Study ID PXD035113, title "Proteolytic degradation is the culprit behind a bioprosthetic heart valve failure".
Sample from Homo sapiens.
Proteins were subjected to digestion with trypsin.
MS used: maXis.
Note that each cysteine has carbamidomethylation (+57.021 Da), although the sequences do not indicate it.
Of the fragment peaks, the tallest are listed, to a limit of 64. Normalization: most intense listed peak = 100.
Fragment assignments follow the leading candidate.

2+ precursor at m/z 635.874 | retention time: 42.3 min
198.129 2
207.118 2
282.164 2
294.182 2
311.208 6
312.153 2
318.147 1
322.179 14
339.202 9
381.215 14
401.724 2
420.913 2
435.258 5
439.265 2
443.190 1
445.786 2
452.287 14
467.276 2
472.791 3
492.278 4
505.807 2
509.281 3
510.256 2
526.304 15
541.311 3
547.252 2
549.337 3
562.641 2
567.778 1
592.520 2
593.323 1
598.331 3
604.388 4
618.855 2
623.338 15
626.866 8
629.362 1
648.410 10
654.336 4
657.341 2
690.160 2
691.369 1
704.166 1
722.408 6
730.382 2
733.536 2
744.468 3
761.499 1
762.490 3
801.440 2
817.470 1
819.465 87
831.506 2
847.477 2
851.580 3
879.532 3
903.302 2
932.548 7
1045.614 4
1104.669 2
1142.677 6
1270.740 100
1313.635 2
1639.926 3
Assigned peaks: none made
Best hit: unidentified